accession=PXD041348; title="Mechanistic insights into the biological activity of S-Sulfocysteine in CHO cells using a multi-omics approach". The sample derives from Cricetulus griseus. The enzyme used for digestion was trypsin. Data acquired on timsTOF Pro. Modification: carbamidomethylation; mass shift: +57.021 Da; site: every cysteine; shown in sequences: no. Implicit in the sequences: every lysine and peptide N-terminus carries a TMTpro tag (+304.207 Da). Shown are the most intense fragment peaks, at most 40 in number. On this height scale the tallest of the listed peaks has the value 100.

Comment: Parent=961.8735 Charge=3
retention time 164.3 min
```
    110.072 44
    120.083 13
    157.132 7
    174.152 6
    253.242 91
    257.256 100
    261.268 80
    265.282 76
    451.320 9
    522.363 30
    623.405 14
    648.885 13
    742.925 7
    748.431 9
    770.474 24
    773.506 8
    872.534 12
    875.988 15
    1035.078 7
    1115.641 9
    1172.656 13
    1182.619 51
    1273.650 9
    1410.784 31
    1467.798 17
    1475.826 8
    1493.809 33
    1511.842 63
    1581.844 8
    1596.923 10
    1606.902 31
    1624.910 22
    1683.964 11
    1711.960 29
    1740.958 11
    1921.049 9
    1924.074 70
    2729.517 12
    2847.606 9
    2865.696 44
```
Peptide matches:
1. ALVAIGTHDLDTLSGPFTFTAK - 0.90
Precursor error: -1.8 ppm | Matched intensity: 38% | Source protein: Phenylalanine--tRNA ligase beta subunit (Farsb, A0A9J7F7M2) | Residues: 155-176 | Organism: Cricetulus griseus | Measured neutral mass: 2882.599 Da | Stretches of unproven order: A1-D11, P16-T18
Peak annotations:
451.320	y1
522.363	y2
623.405	y3
770.474	y4
1115.641	y7
1172.656	y8
1410.784	b11
1511.842	b12
1624.910	b13
1711.960	b14
1493.809	b12-H2O
1606.902	b13-H2O
875.988	b15-H2O++
1596.923	a13
1683.964	a14
110.072	Imm-H
120.083	Imm-F